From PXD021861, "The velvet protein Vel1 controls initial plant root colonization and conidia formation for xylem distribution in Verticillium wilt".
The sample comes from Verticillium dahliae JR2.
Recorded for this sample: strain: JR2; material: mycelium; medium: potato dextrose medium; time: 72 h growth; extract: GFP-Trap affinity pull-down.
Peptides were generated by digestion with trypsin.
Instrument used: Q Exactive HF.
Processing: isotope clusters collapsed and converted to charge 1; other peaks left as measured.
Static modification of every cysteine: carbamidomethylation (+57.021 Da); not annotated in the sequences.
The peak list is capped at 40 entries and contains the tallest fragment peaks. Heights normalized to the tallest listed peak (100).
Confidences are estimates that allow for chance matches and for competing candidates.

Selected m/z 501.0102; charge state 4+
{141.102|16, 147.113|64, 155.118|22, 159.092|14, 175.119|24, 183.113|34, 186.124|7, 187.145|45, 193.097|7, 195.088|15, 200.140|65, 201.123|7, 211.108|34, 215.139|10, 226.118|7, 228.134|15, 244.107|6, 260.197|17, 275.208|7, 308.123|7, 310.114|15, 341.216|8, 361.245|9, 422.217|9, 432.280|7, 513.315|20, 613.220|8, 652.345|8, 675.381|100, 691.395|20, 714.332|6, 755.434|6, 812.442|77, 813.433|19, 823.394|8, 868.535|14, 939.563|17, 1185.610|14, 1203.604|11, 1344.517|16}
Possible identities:
* NLNNDKVEYVHGWATLK (99%)
Modified residues: none
Calculated mass: 2000.0116 Da
Share of listed intensity explained: 62%
Precursor neutral mass: 2000.012 Da
Order not shown by the fragments: N1-L2, N3-V7, E8-V10, G12-W13
Peak labels: 147.113 [y1]; 159.092 [Imm-W]; 187.145 [int TL-CO]; 195.088 [int HG]; 200.140 [a2]; 211.108 [b2-NH3]; 215.139 [int TL]; 228.134 [b2]; 244.107 [int GW]; 260.197 [y2]; 361.245 [y3]; 432.280 [y4]; 675.381 [y6]; 812.442 [y7]; 1185.610 [y10-H2O]; 1203.604 [y10]